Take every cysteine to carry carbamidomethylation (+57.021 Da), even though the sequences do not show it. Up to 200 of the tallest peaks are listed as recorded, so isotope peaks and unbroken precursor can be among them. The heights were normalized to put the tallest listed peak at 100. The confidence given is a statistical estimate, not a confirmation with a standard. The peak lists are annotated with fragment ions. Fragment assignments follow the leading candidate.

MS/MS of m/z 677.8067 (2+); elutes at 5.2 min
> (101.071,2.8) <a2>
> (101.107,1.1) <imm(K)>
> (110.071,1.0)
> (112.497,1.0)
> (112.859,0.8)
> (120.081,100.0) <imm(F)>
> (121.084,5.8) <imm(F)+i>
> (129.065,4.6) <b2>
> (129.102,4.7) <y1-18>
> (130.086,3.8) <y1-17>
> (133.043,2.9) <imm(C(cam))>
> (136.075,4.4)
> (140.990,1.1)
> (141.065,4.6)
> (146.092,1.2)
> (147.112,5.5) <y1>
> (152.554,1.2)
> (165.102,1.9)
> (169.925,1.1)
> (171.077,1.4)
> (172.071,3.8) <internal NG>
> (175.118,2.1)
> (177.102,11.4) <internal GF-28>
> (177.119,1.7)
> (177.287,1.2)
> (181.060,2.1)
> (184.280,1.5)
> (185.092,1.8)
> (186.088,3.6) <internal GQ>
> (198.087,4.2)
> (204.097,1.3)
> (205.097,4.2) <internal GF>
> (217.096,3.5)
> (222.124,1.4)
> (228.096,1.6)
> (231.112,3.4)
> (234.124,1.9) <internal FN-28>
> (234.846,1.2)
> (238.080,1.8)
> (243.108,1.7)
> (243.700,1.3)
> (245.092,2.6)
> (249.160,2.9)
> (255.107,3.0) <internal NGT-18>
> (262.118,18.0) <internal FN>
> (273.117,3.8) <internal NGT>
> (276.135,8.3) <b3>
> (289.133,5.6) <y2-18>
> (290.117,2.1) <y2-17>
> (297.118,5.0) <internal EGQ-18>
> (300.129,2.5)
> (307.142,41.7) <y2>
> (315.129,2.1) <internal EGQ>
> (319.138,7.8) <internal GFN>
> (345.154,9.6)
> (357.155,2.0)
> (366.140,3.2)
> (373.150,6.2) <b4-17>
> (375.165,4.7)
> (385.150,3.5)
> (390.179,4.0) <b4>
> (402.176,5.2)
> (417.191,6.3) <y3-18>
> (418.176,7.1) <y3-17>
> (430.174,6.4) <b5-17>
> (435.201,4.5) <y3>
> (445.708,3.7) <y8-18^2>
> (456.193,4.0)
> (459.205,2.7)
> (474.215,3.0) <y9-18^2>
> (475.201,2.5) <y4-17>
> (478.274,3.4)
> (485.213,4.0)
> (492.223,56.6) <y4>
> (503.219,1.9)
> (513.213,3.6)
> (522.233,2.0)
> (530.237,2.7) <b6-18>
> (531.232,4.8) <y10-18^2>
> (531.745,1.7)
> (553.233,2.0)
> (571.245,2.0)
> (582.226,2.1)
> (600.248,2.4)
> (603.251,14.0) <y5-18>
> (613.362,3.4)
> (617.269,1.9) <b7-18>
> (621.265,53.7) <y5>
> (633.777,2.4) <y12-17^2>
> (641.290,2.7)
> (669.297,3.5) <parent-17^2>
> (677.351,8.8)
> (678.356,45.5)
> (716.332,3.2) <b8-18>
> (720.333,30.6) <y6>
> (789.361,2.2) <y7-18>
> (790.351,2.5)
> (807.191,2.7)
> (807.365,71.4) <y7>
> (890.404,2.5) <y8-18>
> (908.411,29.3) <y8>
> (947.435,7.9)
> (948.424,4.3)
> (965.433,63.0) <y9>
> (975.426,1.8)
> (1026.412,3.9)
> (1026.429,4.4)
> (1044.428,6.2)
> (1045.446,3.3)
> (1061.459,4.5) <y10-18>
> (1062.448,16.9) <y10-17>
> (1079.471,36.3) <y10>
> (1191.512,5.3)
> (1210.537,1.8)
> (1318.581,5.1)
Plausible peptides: {"AGFNGTSVEGQCK": 0.99}
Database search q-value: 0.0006

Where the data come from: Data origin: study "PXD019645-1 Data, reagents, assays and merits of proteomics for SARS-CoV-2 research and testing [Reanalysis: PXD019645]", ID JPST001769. The peptides result from digestion with trypsin. The data come from Orbitrap Fusion Lumos.